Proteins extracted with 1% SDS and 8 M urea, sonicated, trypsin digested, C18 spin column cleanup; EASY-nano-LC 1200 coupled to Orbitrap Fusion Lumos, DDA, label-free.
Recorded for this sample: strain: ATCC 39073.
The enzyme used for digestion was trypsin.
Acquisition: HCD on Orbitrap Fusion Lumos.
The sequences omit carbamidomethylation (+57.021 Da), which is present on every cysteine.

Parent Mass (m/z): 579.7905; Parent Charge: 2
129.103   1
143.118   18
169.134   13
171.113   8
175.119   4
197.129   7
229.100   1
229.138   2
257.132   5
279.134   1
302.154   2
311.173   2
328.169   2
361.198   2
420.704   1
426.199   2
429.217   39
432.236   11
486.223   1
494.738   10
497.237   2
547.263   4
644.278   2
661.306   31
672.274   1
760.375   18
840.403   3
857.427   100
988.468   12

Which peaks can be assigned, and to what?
{"175.12": "y1 +R", "361.20": "y2 +W", "432.24": "y3 +A", "547.26": "y4 +D", "661.31": "y5 +N", "760.38": "y6 +V", "857.43": "y7 +P", "429.22": "y7 2+", "988.47": "y8 +M", "494.74": "y8 2+", "171.11": "b2 +GI", "302.15": "b3 +M", "644.28": "y5-NH3", "840.40": "y7-NH3", "420.70": "y7-NH3 2+", "486.22": "y8-NH3 2+", "143.12": "a2", "169.13": "PV-CO internal", "197.13": "PV internal", "229.10": "MP internal", "311.17": "PVN internal", "328.17": "MPV internal", "426.20": "PVND internal", "497.24": "PVNDA internal"}

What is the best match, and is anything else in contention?
GIMPVNDAWR [99%]

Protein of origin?
Nicotinate-nucleotide--dimethylbenzimidazole phosphoribosyltransferase (cobT, Q2RHR6), residues 12 to 21.

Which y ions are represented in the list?
y1, y2, y3, y4, y5, y6, y7 and y8.